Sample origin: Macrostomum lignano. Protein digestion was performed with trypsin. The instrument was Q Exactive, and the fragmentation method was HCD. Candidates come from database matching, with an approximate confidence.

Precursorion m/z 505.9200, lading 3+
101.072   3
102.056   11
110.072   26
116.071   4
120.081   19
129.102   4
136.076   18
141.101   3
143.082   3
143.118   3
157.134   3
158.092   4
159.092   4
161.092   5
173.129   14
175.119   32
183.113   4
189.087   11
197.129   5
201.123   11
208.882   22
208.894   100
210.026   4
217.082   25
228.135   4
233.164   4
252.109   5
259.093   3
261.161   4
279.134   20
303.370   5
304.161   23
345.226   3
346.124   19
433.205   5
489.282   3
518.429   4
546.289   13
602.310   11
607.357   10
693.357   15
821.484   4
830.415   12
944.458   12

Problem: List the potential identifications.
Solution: ISEEINHFIEER (99%)

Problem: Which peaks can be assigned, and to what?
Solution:
* 102.056 = Imm-E
* 110.072 = Imm-H
* 120.081 = Imm-F
* 158.092 = y1-NH3
* 173.129 = a2
* 175.119 = y1
* 183.113 = b2-H2O
* 201.123 = b2
* 304.161 = y2
* 346.124 = int SEE
* 433.205 = y3
* 546.289 = y4
* 693.357 = y5
* 830.415 = y6
* 944.458 = y7